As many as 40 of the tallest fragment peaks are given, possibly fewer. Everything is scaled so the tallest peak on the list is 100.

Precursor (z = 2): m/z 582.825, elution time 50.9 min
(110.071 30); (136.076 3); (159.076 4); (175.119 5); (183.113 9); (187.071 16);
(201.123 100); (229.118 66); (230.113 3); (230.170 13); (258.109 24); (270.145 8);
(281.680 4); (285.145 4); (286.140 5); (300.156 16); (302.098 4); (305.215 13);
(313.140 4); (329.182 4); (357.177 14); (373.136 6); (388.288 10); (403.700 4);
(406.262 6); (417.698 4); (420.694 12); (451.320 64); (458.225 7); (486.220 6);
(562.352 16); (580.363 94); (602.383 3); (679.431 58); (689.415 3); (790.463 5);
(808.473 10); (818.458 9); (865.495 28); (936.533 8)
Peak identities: {"y1 +K[TMTpro]": 451.32, "y2 +E": 580.36, "y3 +V": 679.43, "y4 +E": 808.47, "y5 +G": 865.50, "y6 +A": 936.53, "b2 +DL": 229.12, "b3 +A": 300.16, "b4 +G": 357.18, "b5 +E": 486.22, "y2-H2O": 562.35, "y4-H2O": 790.46, "a2": 201.12, "a4": 329.18, "a5": 458.23, "int. GE-CO": 159.08, "int. GE": 187.07, "int. AGE": 258.11, "int. GEV": 286.14, "intact tag": 305.22}
Putative IDs:
  DLAGEVEK[TMTpro] - 0.99
Modifications: a TMTpro tag on K8 | Calculated monoisotopic mass: 1163.6359 Da | Bonds covered: 6 of 7 | Protein: AP-1 complex subunit gamma-1 (Ap1g1, P22892) | Neutral mass: 1163.635 Da

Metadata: The study covers Acyrthosiphon pisum and Mus musculus. Sample details: material: tissue membrane protein fraction (pooled TMT mix of six tissues); tmt channels: kidney, heart, brain, liver, brown adipose tissue, white adipose tissue (2 replicates each), tissue mixture; extract: SDC-ACE enriched de-palmitoylated peptides; method: TMTpro labelling, high pH RP fractionation, Orbitrap Exploris 480, HCD; fraction: high pH fraction 05. Proteins were cut into peptides with trypsin. Precursors were fragmented using HCD.